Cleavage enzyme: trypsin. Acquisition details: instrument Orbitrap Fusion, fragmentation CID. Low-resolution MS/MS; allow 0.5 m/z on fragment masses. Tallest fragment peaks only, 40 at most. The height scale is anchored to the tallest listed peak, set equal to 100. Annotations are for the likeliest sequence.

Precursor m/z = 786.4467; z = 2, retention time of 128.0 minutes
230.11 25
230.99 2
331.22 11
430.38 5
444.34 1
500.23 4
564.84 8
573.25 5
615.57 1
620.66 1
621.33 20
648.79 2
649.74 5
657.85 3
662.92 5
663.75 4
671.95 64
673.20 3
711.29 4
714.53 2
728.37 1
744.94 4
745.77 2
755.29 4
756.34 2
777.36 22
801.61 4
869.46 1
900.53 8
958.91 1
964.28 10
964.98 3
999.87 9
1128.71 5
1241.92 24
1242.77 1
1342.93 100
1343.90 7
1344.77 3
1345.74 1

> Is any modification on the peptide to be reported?
Yes. To report: a TMT 6/10/11-plex tag on the N-terminus.

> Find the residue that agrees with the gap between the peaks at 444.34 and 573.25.
Subtraction gives 128.91, which matches the residue mass of glutamate (E) (129.04).

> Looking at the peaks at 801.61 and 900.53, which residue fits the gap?
Between the peaks lies a gap of 98.92, matching valine (V), for which the residue mass is 99.07.

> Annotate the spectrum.
y2: 230.11
y3: 331.22
y4: 444.34
y5: 573.25
b5: 714.53
p-H2O^2+: 777.36
b6: 801.61
b7: 900.53
b8: 999.87
b9: 1128.71
b10: 1241.92
b10 13C: 1242.77
b11: 1342.93
b11 13C: 1343.90

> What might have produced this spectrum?
[TMT6plex]-LGSQVSVVELTPN
How sure: 99%